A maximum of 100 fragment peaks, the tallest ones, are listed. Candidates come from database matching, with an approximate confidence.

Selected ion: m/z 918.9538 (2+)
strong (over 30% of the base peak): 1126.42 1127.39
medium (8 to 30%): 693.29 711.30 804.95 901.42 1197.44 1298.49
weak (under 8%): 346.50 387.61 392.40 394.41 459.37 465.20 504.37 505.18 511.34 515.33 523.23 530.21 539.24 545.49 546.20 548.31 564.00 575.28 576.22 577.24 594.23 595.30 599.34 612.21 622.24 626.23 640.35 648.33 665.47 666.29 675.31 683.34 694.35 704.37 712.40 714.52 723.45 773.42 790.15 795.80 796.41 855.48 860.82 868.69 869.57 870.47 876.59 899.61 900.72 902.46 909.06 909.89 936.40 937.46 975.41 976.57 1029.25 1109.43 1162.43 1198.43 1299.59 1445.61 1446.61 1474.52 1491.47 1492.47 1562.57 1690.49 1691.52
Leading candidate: VEYFTAPQPESEIAQK 0.99
PTMs: none | Elemental formula: C83H125N19O28 | Explained intensity: 75% | Cleavages seen: 9 of 15 | Protein match: Cuticular protein (BEMITA_LOCUS8663, A0A9P0ACT1)
Assigned peaks:
- 1126.42: y10+
- 1127.39: y10+ isotope
- 901.42: y8+
- 711.30: b6+
- 1197.44: y11+
- 693.29: b6-H2O+
- 804.95: y14++
- 1298.49: y12+
- 1198.43: y11+ isotope
- 902.46: y8+ isotope
- 1299.59: y12+ isotope
- 712.40: b6+ isotope
- 869.57: y15++
- 675.31: y6+
- 622.24: b5-H2O+
- 694.35: b6-H2O+ isotope
- 723.45: y13++
- 564.00: y10++
- 612.21: a5+
- 683.34: a6+
- 1491.47: b13+
- 640.35: b5+
- 795.80: y14-H2O++
- 1492.47: b13+ isotope

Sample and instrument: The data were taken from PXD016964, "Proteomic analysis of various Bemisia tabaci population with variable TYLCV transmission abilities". Source species: Bemisia tabaci. Sample conditions: material: whole adult insects; medium: cotton seedlings. Cleaved with trypsin. Acquisition instrument: LTQ Orbitrap Velos. Fragment m/z values are accurate only to about 0.5.